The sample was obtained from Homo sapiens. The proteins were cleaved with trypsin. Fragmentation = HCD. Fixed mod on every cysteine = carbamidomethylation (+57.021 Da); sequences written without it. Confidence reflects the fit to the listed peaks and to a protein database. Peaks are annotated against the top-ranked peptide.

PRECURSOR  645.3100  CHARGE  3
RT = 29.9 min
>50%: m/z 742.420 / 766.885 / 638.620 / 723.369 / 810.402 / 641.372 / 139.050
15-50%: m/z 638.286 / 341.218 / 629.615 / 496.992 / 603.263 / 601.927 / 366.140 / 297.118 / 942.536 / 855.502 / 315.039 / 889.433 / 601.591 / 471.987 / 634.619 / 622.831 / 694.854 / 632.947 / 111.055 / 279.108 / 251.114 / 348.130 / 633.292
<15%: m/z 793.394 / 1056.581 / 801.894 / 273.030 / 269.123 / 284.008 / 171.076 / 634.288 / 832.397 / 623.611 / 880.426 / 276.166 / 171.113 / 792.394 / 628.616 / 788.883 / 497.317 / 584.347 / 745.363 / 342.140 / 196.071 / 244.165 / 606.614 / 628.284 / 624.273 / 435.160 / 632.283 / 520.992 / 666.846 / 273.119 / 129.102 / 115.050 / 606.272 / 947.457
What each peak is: 115.050: int. GG; 129.102: y1-H2O; 139.050: b2-H2O; 171.113: y3 2+; 196.071: b3-H2O; 244.165: y2; 297.118: b4-H2O; 341.218: y3; 497.317: y4; 584.347: y5; 622.831: y12 2+; 641.372: y6; 694.854: y14 2+; 723.369: y15 2+; 742.420: y7; 766.885: y16 2+; 801.894: y17-NH3 2+; 810.402: y17 2+; 855.502: y8; 880.426: y19-H2O 2+; 889.433: y19 2+; 942.536: y9; 1056.581: y10
Match: [Acetyl]-GGGTSSGGSSTNSLTGSRPPK, almost certain
Mass error: -2.9 ppm | Share of listed intensity explained: 49% | Backbone bonds with an ion: 15 of 20 | From protein: Early estrogen-induced gene 1 protein (EEIG1, Q5T9C2) | Protein positions: 177-197 | Protein's organism: Homo sapiens